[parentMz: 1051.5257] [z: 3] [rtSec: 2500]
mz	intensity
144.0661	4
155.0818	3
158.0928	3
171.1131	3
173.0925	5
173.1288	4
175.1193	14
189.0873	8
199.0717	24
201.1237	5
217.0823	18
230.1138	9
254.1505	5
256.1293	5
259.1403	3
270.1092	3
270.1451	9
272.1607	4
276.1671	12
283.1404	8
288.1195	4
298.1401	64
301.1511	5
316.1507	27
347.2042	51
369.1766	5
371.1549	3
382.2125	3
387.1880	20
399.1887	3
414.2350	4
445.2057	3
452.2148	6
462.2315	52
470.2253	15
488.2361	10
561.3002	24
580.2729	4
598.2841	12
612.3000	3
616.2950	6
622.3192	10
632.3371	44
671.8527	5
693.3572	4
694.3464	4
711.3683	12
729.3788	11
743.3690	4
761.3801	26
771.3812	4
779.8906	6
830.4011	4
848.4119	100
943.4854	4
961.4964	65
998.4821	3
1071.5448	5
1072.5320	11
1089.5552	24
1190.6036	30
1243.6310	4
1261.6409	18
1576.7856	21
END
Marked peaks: y1 +R = 175.1193 | y2 +T = 276.1671 | y3 +A = 347.2042 | y4 +D = 462.2315 | y5 +V = 561.3002 | y6 +A = 632.3371 | y7 +E = 761.3801 | y8 +S = 848.4119 | y9 +L = 961.4964 | y10 +Q = 1089.5552 | y11 +T = 1190.6036 | y12 +A = 1261.6409 | y1-NH3 = 158.0928 | y2-NH3 = 259.1403 | y4-NH3 = 445.2057 | y7-H2O = 743.3690 | y8-H2O = 830.4011 | y9-H2O = 943.4854 | y10-H2O = 1071.5448 | y10-NH3 = 1072.5320 | y12-H2O = 1243.6310 | y12-H2O++ = 622.3192 | y13-H2O++ = 671.8527 | b3-H2O = 256.1293 | precursor++ = 1576.7856 | int AT-H2O = 155.0818 | int VA = 171.1131 | int AT = 173.0925 | int TV-CO = 173.1288 | int DT-CO = 189.0873 | int DT-H2O = 199.0717 | int TV = 201.1237 | int DT = 217.0823 | int TQ = 230.1138 | int TVA-H2O = 254.1505 | int SEA-H2O = 270.1092 | int TVA = 272.1607 | int ATQ-H2O = 283.1404 | int SEA = 288.1195 | int DTV-H2O = 298.1401 | int ATQ = 301.1511 | int DTV = 316.1507 | int DTVA = 387.1880 | int ATQL = 414.2350
What it could be:
1. VSSKVSGAQEMVSSAKDTVATQLSEAVDATR, probability 0.90
Molecular formula: C129H222N38O51S; Theoretical neutral mass: 3151.5667 Da; Precursor error: -3.6 ppm; Matched intensity: 86%; Cleavages seen: 12 of 30; Protein: Perilipin-3 (PLIN3, O60664); Position in protein: 125-155; Organism: Homo sapiens; Measured neutral mass: 3151.555 Da

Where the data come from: This sample is of Homo sapiens origin. Method used for fragmentation: HCD.